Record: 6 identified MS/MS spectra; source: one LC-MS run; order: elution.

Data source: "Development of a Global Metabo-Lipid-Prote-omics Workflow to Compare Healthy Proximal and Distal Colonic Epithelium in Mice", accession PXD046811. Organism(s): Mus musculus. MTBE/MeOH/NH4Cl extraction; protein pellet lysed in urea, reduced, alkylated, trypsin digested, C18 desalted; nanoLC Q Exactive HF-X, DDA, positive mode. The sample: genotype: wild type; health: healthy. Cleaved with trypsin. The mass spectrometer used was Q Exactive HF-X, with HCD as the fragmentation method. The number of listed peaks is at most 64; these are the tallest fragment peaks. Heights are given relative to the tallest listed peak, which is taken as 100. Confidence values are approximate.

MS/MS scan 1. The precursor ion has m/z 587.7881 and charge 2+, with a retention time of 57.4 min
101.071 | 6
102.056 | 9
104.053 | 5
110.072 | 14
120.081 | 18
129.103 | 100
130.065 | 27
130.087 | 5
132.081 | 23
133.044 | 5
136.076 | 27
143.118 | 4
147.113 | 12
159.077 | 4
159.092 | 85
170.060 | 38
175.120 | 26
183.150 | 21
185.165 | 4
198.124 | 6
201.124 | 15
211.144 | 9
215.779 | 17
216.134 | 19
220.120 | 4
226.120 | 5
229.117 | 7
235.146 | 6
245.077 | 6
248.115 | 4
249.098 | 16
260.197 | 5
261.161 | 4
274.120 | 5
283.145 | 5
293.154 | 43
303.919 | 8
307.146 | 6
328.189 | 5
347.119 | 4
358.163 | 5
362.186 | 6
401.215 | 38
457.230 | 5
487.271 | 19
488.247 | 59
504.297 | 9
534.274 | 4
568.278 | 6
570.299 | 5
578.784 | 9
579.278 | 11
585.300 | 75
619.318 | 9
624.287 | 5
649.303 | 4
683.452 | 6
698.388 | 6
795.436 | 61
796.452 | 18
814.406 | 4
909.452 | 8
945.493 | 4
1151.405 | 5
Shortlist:
1. QHLFDLNC(cam)K | fairly confident, 90%
Mods: carbamidomethylation on C8
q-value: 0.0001
Protein: PHD finger protein 3 (Phf3, B2RQG2)
Peak annotations:
101.071 | 6 "a1"
102.056 | 9 "n/a"
104.053 | 5 "n/a"
110.072 | 14 "Imm-H"
120.081 | 18 "Imm-F"
129.103 | 100 "y1-H2O"
130.065 | 27 "n/a"
130.087 | 5 "y1-NH3"
132.081 | 23 "n/a"
133.044 | 5 "Imm-C(cam)"
136.076 | 27 "n/a"
143.118 | 4 "n/a"
147.113 | 12 "y1"
159.077 | 4 "n/a"
159.092 | 85 "n/a"
170.060 | 38 "n/a"
175.120 | 26 "n/a"
183.150 | 21 "n/a"
185.165 | 4 "n/a"
198.124 | 6 "n/a"
201.124 | 15 "n/a"
211.144 | 9 "n/a"
215.779 | 17 "n/a"
216.134 | 19 "n/a"
220.120 | 4 "n/a"
226.120 | 5 "n/a"
229.117 | 7 "n/a"
235.146 | 6 "n/a"
245.077 | 6 "n/a"
248.115 | 4 "b2-H2O"
249.098 | 16 "b2-NH3"
260.197 | 5 "n/a"
261.161 | 4 "n/a"
274.120 | 5 "n/a"
283.145 | 5 "n/a"
293.154 | 43 "n/a"
303.919 | 8 "n/a"
307.146 | 6 "y2"
328.189 | 5 "n/a"
347.119 | 4 "n/a"
358.163 | 5 "n/a"
362.186 | 6 "b3-NH3"
401.215 | 38 "n/a"
457.230 | 5 "n/a"
487.271 | 19 "n/a"
488.247 | 59 "n/a"
504.297 | 9 "n/a"
534.274 | 4 "y4"
568.278 | 6 "n/a"
570.299 | 5 "n/a"
578.784 | 9 "precursor-H2O++"
579.278 | 11 "precursor-NH3++"
585.300 | 75 "n/a"
619.318 | 9 "n/a"
624.287 | 5 "b5-NH3"
649.303 | 4 "y5"
683.452 | 6 "n/a"
698.388 | 6 "n/a"
795.436 | 61 "n/a"
796.452 | 18 "n/a"
814.406 | 4 "n/a"
909.452 | 8 "y7"
945.493 | 4 "n/a"
1151.405 | 5 "n/a"
Another precursor seems to contribute: WC(cam)DKSDEDDWSKPLPPSER (4+), giving 175.120 y1, 347.119 b2, 488.247 y4, 585.300 y5, 698.388 y6, 795.436 y7, 1151.405 b9

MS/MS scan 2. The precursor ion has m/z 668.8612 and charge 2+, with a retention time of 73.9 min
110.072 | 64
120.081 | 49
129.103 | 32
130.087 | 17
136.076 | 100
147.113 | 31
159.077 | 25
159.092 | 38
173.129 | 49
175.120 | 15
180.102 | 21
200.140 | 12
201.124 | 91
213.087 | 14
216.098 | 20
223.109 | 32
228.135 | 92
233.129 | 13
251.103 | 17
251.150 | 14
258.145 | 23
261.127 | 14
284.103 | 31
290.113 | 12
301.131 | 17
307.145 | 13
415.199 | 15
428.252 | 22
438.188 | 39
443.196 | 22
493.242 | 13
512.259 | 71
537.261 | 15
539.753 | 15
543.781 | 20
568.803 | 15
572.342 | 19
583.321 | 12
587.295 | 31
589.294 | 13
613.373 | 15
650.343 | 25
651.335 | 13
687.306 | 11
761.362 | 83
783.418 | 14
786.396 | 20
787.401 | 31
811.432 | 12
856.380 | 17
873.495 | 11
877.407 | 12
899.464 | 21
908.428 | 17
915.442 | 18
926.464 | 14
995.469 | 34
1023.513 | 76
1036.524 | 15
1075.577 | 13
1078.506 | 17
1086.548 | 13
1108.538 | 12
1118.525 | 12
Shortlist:
1. SLLPDVEGLHEK | confident, 99%
Mods: none
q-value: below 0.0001
Protein: Laminin subunit alpha-4 (Lama4, P97927)
Peak annotations:
110.072 | 64 "Imm-H"
120.081 | 49 "n/a"
129.103 | 32 "y1-H2O"
130.087 | 17 "y1-NH3"
136.076 | 100 "n/a"
147.113 | 31 "y1"
159.077 | 25 "n/a"
159.092 | 38 "n/a"
173.129 | 49 "a2"
175.120 | 15 "n/a"
180.102 | 21 "n/a"
200.140 | 12 "n/a"
201.124 | 91 "b2"
213.087 | 14 "n/a"
216.098 | 20 "n/a"
223.109 | 32 "n/a"
228.135 | 92 "n/a"
233.129 | 13 "n/a"
251.103 | 17 "n/a"
251.150 | 14 "n/a"
258.145 | 23 "y2-H2O"
261.127 | 14 "n/a"
284.103 | 31 "n/a"
290.113 | 12 "n/a"
301.131 | 17 "n/a"
307.145 | 13 "n/a"
415.199 | 15 "n/a"
428.252 | 22 "n/a"
438.188 | 39 "n/a"
443.196 | 22 "n/a"
493.242 | 13 "n/a"
512.259 | 71 "y9++"
537.261 | 15 "n/a"
539.753 | 15 "n/a"
543.781 | 20 "n/a"
568.803 | 15 "y10++"
572.342 | 19 "n/a"
583.321 | 12 "y5"
587.295 | 31 "n/a"
589.294 | 13 "n/a"
613.373 | 15 "n/a"
650.343 | 25 "n/a"
651.335 | 13 "n/a"
687.306 | 11 "n/a"
761.362 | 83 "n/a"
783.418 | 14 "n/a"
786.396 | 20 "n/a"
787.401 | 31 "n/a"
811.432 | 12 "n/a"
856.380 | 17 "n/a"
873.495 | 11 "n/a"
877.407 | 12 "n/a"
899.464 | 21 "n/a"
908.428 | 17 "n/a"
915.442 | 18 "n/a"
926.464 | 14 "y8"
995.469 | 34 "n/a"
1023.513 | 76 "y9"
1036.524 | 15 "n/a"
1075.577 | 13 "n/a"
1078.506 | 17 "n/a"
1086.548 | 13 "n/a"
1108.538 | 12 "n/a"
1118.525 | 12 "n/a"
Another precursor seems to contribute: LNISFPATGC(cam)QK (2+), giving 228.135 b2, 428.252 b4, 761.362 y7, 908.428 y8, 995.469 y9

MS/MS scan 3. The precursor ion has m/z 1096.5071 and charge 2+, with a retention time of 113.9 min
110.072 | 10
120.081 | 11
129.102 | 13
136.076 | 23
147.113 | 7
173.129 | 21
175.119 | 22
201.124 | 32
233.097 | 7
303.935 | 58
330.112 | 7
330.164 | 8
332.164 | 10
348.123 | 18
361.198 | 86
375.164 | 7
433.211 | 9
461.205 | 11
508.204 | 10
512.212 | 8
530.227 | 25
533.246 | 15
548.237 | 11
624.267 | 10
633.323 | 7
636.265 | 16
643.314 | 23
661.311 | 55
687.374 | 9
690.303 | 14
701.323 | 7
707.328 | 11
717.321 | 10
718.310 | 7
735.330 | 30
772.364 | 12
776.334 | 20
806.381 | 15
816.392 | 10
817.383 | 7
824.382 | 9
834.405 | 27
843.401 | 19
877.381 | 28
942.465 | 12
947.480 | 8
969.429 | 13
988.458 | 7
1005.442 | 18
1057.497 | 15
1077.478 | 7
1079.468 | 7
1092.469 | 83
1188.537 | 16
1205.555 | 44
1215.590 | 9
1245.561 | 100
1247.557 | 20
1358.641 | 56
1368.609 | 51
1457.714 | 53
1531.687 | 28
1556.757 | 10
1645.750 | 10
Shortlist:
1. SIMTDLYYLSQTDGAGDWR | confident, 99%
Mods: none
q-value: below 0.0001
Protein: Alpha-(1,6)-fucosyltransferase (Fut8, Q9WTS2)
Peak annotations:
110.072 | 10 "n/a"
120.081 | 11 "n/a"
129.102 | 13 "n/a"
136.076 | 23 "Imm-Y"
147.113 | 7 "n/a"
173.129 | 21 "a2"
175.119 | 22 "y1"
201.124 | 32 "b2"
233.097 | 7 "int MT"
303.935 | 58 "n/a"
330.112 | 7 "int MTD-H2O"
330.164 | 8 "int TDL"
332.164 | 10 "b3"
348.123 | 18 "int MTD"
361.198 | 86 "y2"
375.164 | 7 "n/a"
433.211 | 9 "b4"
461.205 | 11 "int IMTD"
508.204 | 10 "n/a"
512.212 | 8 "n/a"
530.227 | 25 "b5-H2O"
533.246 | 15 "y4"
548.237 | 11 "b5"
624.267 | 10 "n/a"
633.323 | 7 "n/a"
636.265 | 16 "n/a"
643.314 | 23 "b6-H2O"
661.311 | 55 "n/a"
687.374 | 9 "n/a"
690.303 | 14 "n/a"
701.323 | 7 "n/a"
707.328 | 11 "n/a"
717.321 | 10 "n/a"
718.310 | 7 "n/a"
735.330 | 30 "n/a"
772.364 | 12 "n/a"
776.334 | 20 "y7"
806.381 | 15 "b7-H2O"
816.392 | 10 "n/a"
817.383 | 7 "n/a"
824.382 | 9 "b7"
834.405 | 27 "n/a"
843.401 | 19 "n/a"
877.381 | 28 "y8"
942.465 | 12 "n/a"
947.480 | 8 "n/a"
969.429 | 13 "b8-H2O"
988.458 | 7 "n/a"
1005.442 | 18 "y9"
1057.497 | 15 "n/a"
1077.478 | 7 "n/a"
1079.468 | 7 "n/a"
1092.469 | 83 "y10"
1188.537 | 16 "y11-NH3"
1205.555 | 44 "y11"
1215.590 | 9 "n/a"
1245.561 | 100 "n/a"
1247.557 | 20 "n/a"
1358.641 | 56 "n/a"
1368.609 | 51 "y12"
1457.714 | 53 "n/a"
1531.687 | 28 "b13"
1556.757 | 10 "n/a"
1645.750 | 10 "n/a"
Another precursor seems to contribute: AGYTDQVVIGMDVAASEFYR (2+), giving 508.204 b5, 636.265 b6, 701.323 y5, 735.330 b7, 772.364 y6, 834.405 b8, 843.401 y7, 942.465 y8, 947.480 b9, 1057.497 y9, 1245.561 y11, 1358.641 y12, 1457.714 y13

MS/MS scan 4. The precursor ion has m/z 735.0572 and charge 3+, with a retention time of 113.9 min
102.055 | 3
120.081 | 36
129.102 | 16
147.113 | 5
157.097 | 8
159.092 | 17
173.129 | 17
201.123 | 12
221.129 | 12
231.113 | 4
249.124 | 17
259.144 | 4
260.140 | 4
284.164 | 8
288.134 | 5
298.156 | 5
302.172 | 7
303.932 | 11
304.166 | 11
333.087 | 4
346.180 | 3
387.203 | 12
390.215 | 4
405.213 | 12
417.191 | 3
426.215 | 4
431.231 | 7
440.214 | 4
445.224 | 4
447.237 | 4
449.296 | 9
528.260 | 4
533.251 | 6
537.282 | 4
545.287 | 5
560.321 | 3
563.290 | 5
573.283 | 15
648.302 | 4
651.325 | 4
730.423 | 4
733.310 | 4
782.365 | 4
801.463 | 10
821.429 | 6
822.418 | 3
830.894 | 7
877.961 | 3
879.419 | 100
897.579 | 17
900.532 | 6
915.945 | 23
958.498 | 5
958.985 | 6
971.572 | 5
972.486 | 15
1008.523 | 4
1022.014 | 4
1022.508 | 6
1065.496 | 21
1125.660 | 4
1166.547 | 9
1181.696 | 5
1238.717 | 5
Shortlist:
1. SITFLC(cam)GDAGPLAVAAVLYHK | confident, 99%
Mods: carbamidomethylation on C6
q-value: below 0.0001
Protein: Glutathione S-transferase LANCL1 (Lancl1, O89112)
Peak annotations:
102.055 | 3 "n/a"
120.081 | 36 "Imm-F"
129.102 | 16 "y1-H2O"
147.113 | 5 "y1"
157.097 | 8 "n/a"
159.092 | 17 "n/a"
173.129 | 17 "a2"
201.123 | 12 "b2"
221.129 | 12 "n/a"
231.113 | 4 "n/a"
249.124 | 17 "n/a"
259.144 | 4 "n/a"
260.140 | 4 "n/a"
284.164 | 8 "b3-H2O"
288.134 | 5 "n/a"
298.156 | 5 "n/a"
302.172 | 7 "b3"
303.932 | 11 "n/a"
304.166 | 11 "n/a"
333.087 | 4 "int C(cam)GD"
346.180 | 3 "n/a"
387.203 | 12 "n/a"
390.215 | 4 "n/a"
405.213 | 12 "n/a"
417.191 | 3 "n/a"
426.215 | 4 "n/a"
431.231 | 7 "b4-H2O"
440.214 | 4 "n/a"
445.224 | 4 "n/a"
447.237 | 4 "y3"
449.296 | 9 "n/a"
528.260 | 4 "n/a"
533.251 | 6 "n/a"
537.282 | 4 "n/a"
545.287 | 5 "n/a"
560.321 | 3 "y4"
563.290 | 5 "n/a"
573.283 | 15 "n/a"
648.302 | 4 "n/a"
651.325 | 4 "n/a"
730.423 | 4 "y6"
733.310 | 4 "n/a"
782.365 | 4 "n/a"
801.463 | 10 "y7"
821.429 | 6 "y16++"
822.418 | 3 "n/a"
830.894 | 7 "n/a"
877.961 | 3 "y17++"
879.419 | 100 "n/a"
897.579 | 17 "n/a"
900.532 | 6 "y8"
915.945 | 23 "n/a"
958.498 | 5 "n/a"
958.985 | 6 "n/a"
971.572 | 5 "y9"
972.486 | 15 "n/a"
1008.523 | 4 "n/a"
1022.014 | 4 "n/a"
1022.508 | 6 "n/a"
1065.496 | 21 "n/a"
1125.660 | 4 "n/a"
1166.547 | 9 "n/a"
1181.696 | 5 "y11"
1238.717 | 5 "y12"
Another precursor seems to contribute: GVFTWPMNFGWK (2+), giving 157.097 b2, 304.166 b3, 390.215 y3, 405.213 b4, 537.282 y4, 651.325 y5, 782.365 y6, 879.419 y7, 1065.496 y8, 1166.547 y9

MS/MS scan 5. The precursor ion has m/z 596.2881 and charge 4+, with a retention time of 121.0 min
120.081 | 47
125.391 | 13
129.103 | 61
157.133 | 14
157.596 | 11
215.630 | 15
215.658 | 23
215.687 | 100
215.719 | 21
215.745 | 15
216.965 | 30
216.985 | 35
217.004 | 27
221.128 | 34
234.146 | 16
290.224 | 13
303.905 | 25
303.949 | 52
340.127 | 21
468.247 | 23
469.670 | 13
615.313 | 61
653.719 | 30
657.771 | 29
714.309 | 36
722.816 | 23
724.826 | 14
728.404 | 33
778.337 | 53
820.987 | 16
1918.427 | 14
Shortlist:
1. SDHYFMDRDFLQVIFSFSK | fairly confident, 90%
Mods: none
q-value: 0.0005
Protein: Leucine-rich PPR motif-containing protein, mitochondrial (Lrpprc, Q6PB66)
Peak annotations:
120.081 | 47 "Imm-F"
125.391 | 13 "n/a"
129.103 | 61 "y1-H2O"
157.133 | 14 "n/a"
157.596 | 11 "n/a"
215.630 | 15 "n/a"
215.658 | 23 "n/a"
215.687 | 100 "n/a"
215.719 | 21 "n/a"
215.745 | 15 "n/a"
216.965 | 30 "n/a"
216.985 | 35 "n/a"
217.004 | 27 "n/a"
221.128 | 34 "n/a"
234.146 | 16 "y2"
290.224 | 13 "n/a"
303.905 | 25 "n/a"
303.949 | 52 "n/a"
340.127 | 21 "b3"
468.247 | 23 "y4"
469.670 | 13 "n/a"
615.313 | 61 "y5"
653.719 | 30 "n/a"
657.771 | 29 "b10++"
714.309 | 36 "b11++"
722.816 | 23 "n/a"
724.826 | 14 "n/a"
728.404 | 33 "y6"
778.337 | 53 "b12++"
820.987 | 16 "n/a"
1918.427 | 14 "n/a"

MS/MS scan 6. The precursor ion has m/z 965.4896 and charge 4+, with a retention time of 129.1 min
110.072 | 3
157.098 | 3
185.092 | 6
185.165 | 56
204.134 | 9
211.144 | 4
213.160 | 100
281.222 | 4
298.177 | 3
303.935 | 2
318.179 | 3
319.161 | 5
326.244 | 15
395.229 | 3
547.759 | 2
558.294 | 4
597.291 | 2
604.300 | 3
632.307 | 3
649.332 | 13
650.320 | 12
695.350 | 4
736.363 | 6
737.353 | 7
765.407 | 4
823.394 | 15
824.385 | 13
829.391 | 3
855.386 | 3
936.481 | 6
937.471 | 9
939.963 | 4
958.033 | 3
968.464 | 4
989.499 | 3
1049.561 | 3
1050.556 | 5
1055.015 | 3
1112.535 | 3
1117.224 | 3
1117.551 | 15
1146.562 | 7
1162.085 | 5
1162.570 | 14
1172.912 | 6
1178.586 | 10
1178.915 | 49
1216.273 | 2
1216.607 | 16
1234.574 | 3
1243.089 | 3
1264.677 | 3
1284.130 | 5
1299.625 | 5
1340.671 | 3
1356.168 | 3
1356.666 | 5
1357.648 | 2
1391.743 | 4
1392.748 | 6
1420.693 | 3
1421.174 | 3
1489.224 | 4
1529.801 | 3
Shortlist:
1. LVLPSPLYHC(cam)LGSVGGTMVSMMHGATLLLSSPSFNGK | fairly confident, 90%
Mods: carbamidomethylation on C10
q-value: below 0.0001
Protein: Medium-chain acyl-CoA ligase ACSF2, mitochondrial (Acsf2, Q8VCW8)
Peak annotations:
110.072 | 3 "Imm-H"
157.098 | 3 "int VG"
185.092 | 6 "int PS"
185.165 | 56 "a2"
204.134 | 9 "y2"
211.144 | 4 "int LP"
213.160 | 100 "b2"
281.222 | 4 "n/a"
298.177 | 3 "int LPS"
303.935 | 2 "n/a"
318.179 | 3 "y3"
319.161 | 5 "n/a"
326.244 | 15 "b3"
395.229 | 3 "int LPSP"
547.759 | 2 "n/a"
558.294 | 4 "int PSPLY"
597.291 | 2 "n/a"
604.300 | 3 "n/a"
632.307 | 3 "y6-NH3"
649.332 | 13 "y6"
650.320 | 12 "n/a"
695.350 | 4 "int PSPLYH"
736.363 | 6 "y7"
737.353 | 7 "n/a"
765.407 | 4 "n/a"
823.394 | 15 "y8"
824.385 | 13 "n/a"
829.391 | 3 "n/a"
855.386 | 3 "n/a"
936.481 | 6 "y9"
937.471 | 9 "b27+++"
939.963 | 4 "n/a"
958.033 | 3 "n/a"
968.464 | 4 "n/a"
989.499 | 3 "n/a"
1049.561 | 3 "y10"
1050.556 | 5 "n/a"
1055.015 | 3 "n/a"
1112.535 | 3 "n/a"
1117.224 | 3 "y32+++"
1117.551 | 15 "n/a"
1146.562 | 7 "n/a"
1162.085 | 5 "y23++"
1162.570 | 14 "n/a"
1172.912 | 6 "n/a"
1178.586 | 10 "y34+++"
1178.915 | 49 "n/a"
1216.273 | 2 "y35+++"
1216.607 | 16 "n/a"
1234.574 | 3 "n/a"
1243.089 | 3 "n/a"
1264.677 | 3 "n/a"
1284.130 | 5 "n/a"
1299.625 | 5 "n/a"
1340.671 | 3 "n/a"
1356.168 | 3 "n/a"
1356.666 | 5 "n/a"
1357.648 | 2 "n/a"
1391.743 | 4 "y14"
1392.748 | 6 "y14 isotope"
1420.693 | 3 "n/a"
1421.174 | 3 "n/a"
1489.224 | 4 "n/a"
1529.801 | 3 "n/a"